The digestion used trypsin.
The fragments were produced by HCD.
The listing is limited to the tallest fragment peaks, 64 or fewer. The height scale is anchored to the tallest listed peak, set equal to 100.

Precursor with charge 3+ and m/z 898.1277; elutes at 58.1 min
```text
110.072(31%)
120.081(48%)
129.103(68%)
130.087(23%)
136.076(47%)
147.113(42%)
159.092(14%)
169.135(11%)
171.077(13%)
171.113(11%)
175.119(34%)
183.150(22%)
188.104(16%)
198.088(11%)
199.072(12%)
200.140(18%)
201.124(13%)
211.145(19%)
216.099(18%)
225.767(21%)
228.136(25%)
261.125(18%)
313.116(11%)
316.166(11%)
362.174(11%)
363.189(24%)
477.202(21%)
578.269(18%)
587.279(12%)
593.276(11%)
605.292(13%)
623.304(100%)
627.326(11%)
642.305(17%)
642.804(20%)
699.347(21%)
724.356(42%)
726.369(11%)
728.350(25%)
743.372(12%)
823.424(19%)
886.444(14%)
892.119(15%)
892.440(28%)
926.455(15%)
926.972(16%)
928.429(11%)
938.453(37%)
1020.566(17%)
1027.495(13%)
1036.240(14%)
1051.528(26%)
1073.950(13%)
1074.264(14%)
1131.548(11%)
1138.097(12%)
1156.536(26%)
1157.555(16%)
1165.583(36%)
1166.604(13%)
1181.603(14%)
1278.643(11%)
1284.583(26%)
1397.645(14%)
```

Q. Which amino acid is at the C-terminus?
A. Lysine, symbol K.

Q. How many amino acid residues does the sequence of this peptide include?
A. It has 24 residues.

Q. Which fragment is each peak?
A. {"y1 +K": 147.113, "y3 +TD": 363.189, "y5 +PY": 623.304, "y6 +T": 724.356, "y7 +V": 823.424, "y8 +D": 938.453, "y9 +L": 1051.528, "y10 +N": 1165.583, "y11 +L": 1278.643, "y20^2": 1138.097, "y21^2 +S": 1181.603, "b2 +QS": 216.099, "b11^2": 587.279, "y1-18": 129.103, "y1-17": 130.087, "y5-18": 605.292, "b2-18": 198.088, "b2-17": 199.072, "b3-18": 313.116, "b9-17": 928.429, "b10-17": 1027.495, "b11-17": 1156.536, "b11-18^2": 578.269, "b12-17": 1284.583, "b12-18^2": 642.305, "b12-17^2": 642.804, "b13-17": 1397.645, "b13-17^2": 699.347, "b17-18^2": 926.455, "b17-17^2": 926.972, "a2": 188.104, "precursor-18^3": 892.119, "precursor-17^3": 892.440, "internal-LN-28": 200.140, "internal-TV": 201.124, "internal-LN": 228.136, "internal-PY": 261.125, "internal-TPY": 362.174, "internal-PYTD": 477.202, "imm(Y)": 136.076}

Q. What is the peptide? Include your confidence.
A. QSDSGTVNRVEQLLNLDVTPYTDK
How sure: probable, 90%

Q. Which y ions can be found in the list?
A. y1, y3, y5, y6, y7, y8, y9, y10, y11, y20 and y21.